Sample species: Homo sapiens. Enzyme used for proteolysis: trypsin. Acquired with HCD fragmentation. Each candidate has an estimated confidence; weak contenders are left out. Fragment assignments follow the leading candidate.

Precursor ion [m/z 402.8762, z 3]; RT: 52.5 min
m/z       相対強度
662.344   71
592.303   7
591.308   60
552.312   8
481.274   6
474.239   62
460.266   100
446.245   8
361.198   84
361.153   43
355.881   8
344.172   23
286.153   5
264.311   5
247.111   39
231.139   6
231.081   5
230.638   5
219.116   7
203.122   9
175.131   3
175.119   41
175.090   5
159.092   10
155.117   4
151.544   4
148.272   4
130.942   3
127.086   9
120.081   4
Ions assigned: 175.119 -> y1, 361.198 -> y2, 460.266 -> y3, 230.638 -> y3^2, 591.308 -> y4, 662.344 -> y5, 247.111 -> b2, 361.153 -> b3, 474.239 -> b4, 344.172 -> y2-NH3, 481.274 -> b5-CH4SO, 552.312 -> b6-CH4SO, 219.116 -> a2, 446.245 -> a4, 286.153 -> internal-VW, 159.092 -> imm(W)
Match: M(ox)VNLAAMVWR
How sure: high
Lower-ranked matches: -
Modified residues: oxidation on M1; Elemental formula: C53H87N15O13S2; Bonds covered: 8 of 9; Order not shown by the fragments: M1-V2